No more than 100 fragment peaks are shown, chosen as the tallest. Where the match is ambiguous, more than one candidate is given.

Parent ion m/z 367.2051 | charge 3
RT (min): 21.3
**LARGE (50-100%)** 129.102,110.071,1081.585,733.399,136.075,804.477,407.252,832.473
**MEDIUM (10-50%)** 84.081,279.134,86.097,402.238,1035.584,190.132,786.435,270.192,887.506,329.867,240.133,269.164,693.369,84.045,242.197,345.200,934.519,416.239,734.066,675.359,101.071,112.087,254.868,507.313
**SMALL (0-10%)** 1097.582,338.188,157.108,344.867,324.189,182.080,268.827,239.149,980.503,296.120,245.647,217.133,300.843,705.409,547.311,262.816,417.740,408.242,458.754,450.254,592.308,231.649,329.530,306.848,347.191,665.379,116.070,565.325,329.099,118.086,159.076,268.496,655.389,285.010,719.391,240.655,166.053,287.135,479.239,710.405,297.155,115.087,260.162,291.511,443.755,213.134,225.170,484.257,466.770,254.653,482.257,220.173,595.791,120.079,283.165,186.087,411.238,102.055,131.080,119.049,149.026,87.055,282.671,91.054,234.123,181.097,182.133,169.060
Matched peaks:
* 182.080 = y1 +Y
* 279.134 = y2 +P
* 592.308 = y5 +GQK
* 270.192 = b2 +RI
* 407.252 = b3 +H
* 254.653 = b4 2+ +T
* 565.325 = b5 +G
* 283.165 = b5 2+
* 693.369 = b6 +Q
* 347.191 = b6 2+
* 411.238 = b7 2+ +K
* 245.647 = b4-H2O 2+
* 547.311 = b5-H2O
* 675.359 = b6-H2O
* 338.188 = b6-H2O 2+
* 402.238 = b7-H2O 2+
* 242.197 = a2
* 665.379 = a6
* 287.135 = int. TGQ
* 84.045 = Q-NH3 immonium
* 84.081 = K-NH3 immonium
* 86.097 = L/I immonium
* 101.071 = Q immonium
* 110.071 = H immonium
* 112.087 = R-NH3 immonium
* 136.075 = Y immonium
Candidates:
#1 RIHTGQKPY 0.50
#2 RLHTGQKPY 0.50
The I/L forms fit the peaks equally well.
Precursor neutral mass: 1098.593 Da

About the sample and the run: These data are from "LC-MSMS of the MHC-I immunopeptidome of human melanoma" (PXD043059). The sample comes from Homo sapiens. Sample details: extract: MHC class I immunoprecipitated peptides. Peptides analyzed as is, no protease digest. Mass spectrometer: orbitrap.